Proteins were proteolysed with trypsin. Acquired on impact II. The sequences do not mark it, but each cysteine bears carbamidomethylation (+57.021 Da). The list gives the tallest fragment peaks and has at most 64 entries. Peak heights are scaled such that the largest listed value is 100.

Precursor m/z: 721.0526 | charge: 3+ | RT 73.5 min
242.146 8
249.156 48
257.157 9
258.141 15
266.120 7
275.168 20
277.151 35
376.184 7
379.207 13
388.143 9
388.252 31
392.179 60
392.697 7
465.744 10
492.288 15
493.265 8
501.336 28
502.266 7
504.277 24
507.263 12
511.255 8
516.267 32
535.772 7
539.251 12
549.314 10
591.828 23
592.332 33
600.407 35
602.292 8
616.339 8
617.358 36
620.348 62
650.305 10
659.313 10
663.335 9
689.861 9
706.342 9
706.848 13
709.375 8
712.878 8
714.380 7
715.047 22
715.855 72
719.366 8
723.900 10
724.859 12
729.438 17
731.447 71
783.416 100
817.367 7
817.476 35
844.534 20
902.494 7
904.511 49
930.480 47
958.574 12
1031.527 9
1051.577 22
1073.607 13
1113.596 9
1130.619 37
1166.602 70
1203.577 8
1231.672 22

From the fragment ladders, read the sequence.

In neutral form, the 3+ precursor at m/z 721.0526 has a mass of 2160.136 Da.

y ions, from the C-terminus, starting at water plus a proton (19.018):
y2 275.168: +256.150 = possibly K + Q (order not shown)
y3 388.252: +113.084 = L/I
y4 501.336: +113.084 = L/I
y5 600.407: +99.071 = V
y6 731.447: +131.040 = M
y7 844.534: +113.087 = L/I
y8 958.574: +114.040 = N
y9 1073.607: +115.033 = D
y10 1130.619: +57.012 = G
y11 1231.672: +101.053 = T
Gap between the last y ion and the whole peptide (MH+): 929.47 = an open gap

b fragments, read from the N-terminus, starting with one proton (1.007):
b ion 379.207: +378.200 = an open gap
b ion 492.288: +113.081 = L/I
b ion 549.314: +57.026 = G
b ion 620.348: +71.034 = A
b ion 783.416: +163.068 = Y
b ion 930.480: +147.064 = F
b ion 1031.527: +101.047 = T
b ion 1203.577: +172.050 = possibly D + G (order not shown)

That gives <378.200>LGAYFTGDNLMVLL<256.150>; these steps do not settle the rest. Read L as L or I.

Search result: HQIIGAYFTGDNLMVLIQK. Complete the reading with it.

378.200 Da is HQI, whose residues add up to 378.202.
256.150 Da is QK, whose residues add up to 256.154.
Whole peptide: calculated 2160.140 Da, measured 2160.136.

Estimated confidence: 0.99
Ion assignments:
275.17 → y2+
388.25 → y3+
501.34 → y4+
600.41 → y5+
731.45 → y6+
844.53 → y7+
958.57 → y8+
1073.61 → y9+
1130.62 → y10+
1231.67 → y11+
616.34 → y11++
379.21 → b3+
492.29 → b4+
549.31 → b5+
620.35 → b6+
783.42 → b7+
930.48 → b8+
465.74 → b8++
1031.53 → b9+
516.27 → b9++
1203.58 → b11+
602.29 → b11++
659.31 → b12++
715.86 → b13++
258.14 → y2-NH3+
1113.60 → y10-NH3+
507.26 → b9-H2O++
535.77 → b10-H2O++
650.31 → b12-H2O++
706.85 → b13-H2O++
715.05 → precursor-H2O+++
388.14 → int TGDN